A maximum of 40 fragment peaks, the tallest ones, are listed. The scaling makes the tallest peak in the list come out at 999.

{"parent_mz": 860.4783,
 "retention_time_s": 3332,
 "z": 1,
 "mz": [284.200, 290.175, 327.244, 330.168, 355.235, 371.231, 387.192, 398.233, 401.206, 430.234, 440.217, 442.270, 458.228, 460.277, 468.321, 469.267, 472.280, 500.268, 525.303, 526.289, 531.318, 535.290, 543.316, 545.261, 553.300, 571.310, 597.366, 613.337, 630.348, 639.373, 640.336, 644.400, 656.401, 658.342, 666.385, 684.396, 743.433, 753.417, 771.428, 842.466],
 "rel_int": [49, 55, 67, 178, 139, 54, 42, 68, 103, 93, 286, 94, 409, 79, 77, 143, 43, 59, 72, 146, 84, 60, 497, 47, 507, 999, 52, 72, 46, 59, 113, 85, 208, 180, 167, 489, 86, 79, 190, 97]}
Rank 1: SELAGLLSA, probability 0.98
Backbone bonds with an ion: 7 of 8
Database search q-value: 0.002
Species: Homo sapiens
Order not shown by the fragments: S1-E2
Ion assignments:
y3 290.175
y5 460.277
y6 531.318
y7 644.400
b3 330.168
b4 401.206
b5 458.228
b6 571.310
b7 684.396
b8 771.428
y5-18 442.270
b5-18 440.217
b6-18 553.300
b7-18 666.385
b8-18 753.417
a5 430.234
a6 543.316
a7 656.401
a8 743.433
parent-18 842.466
internal GLL 284.200
internal LAGL 355.235
internal GLLS 371.231

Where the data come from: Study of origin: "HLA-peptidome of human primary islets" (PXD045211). The sample comes from Homo sapiens. Sample details: material: pancreatic islets; clinical group: non-diabetic donor; treatment: none (untreated); extract: HLA class I-bound peptides (W6/32 immunoprecipitation). Peptides analyzed as is, no protease digest. The experiment used timsTOF SCP as its mass spectrometer.